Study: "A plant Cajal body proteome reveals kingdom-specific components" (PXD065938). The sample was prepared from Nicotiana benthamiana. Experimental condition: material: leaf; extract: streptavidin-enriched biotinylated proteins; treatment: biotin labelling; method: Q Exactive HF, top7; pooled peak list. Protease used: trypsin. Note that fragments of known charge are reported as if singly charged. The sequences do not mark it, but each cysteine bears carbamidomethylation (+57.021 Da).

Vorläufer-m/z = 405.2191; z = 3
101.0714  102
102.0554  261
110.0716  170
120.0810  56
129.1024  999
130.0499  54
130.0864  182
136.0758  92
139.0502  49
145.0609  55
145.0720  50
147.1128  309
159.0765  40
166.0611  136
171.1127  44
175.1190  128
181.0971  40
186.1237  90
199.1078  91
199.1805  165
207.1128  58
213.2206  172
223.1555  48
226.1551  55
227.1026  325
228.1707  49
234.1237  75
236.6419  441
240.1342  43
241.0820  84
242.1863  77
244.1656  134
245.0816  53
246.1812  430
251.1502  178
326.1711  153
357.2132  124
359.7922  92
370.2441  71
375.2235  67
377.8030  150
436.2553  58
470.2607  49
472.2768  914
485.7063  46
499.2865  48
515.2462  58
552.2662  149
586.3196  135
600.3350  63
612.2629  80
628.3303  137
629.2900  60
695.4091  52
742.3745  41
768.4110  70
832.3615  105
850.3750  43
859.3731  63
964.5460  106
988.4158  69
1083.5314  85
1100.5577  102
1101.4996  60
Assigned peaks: 147.1128 y1 +K, 246.1812 y2 +V, 375.2235 y3 +E, 472.2768 y4 +P, 236.6419 y4++, 586.3196 y5 +N, 1100.5577 y9, 242.1863 b2 +LK, 370.2441 b3 +Q, 499.2865 b4 +E, 628.3303 b5 +E, 742.3745 b6 +N, 129.1024 y1-H2O, 130.0864 y1-NH3, 228.1707 y2-H2O, 357.2132 y3-H2O, 1083.5314 y9-NH3, 600.3350 a5, 326.1711 internal-PEV, 515.2462 internal-KQEE, 101.0714 imm. Q, 102.0554 imm. E
Plausible peptides: {"LKQEENPEVK": "99%"}
Elemental formula: C52H88N14O19
Calculated mass: 1212.6350 Da
Mass error: +0.4 ppm
Matched intensity: 56%
Order taken from the database: none